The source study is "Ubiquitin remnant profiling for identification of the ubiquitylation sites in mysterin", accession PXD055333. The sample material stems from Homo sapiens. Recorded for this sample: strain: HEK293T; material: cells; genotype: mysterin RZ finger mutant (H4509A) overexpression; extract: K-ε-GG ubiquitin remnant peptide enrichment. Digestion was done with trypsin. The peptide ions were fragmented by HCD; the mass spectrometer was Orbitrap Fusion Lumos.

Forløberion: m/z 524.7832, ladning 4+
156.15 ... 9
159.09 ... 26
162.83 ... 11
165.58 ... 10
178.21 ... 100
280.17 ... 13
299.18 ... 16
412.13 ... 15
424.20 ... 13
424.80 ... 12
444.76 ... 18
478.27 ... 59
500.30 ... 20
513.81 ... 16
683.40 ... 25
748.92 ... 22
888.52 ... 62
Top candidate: WNGK(gg)MLNIHPSLLPSFK (confidence 90%)
Modifications: a diglycine remnant of ubiquitin on K4
Monoisotopic mass: 2095.1037 Da
Explained intensity: 47%
Bond coverage: 4 of 16
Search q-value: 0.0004
From protein: Trifunctional purine biosynthetic protein adenosine-3 (GART, P22102)
Precursor neutral mass: 2095.104 Da
Order not fixed by the main ion series: W1-K4, L6-H9, P10-L13, P14-K17
Identified fragments:
y4	478.27
y8	888.52
y8++	444.76
y12++	683.40
y13++	748.92
imm(W)	159.09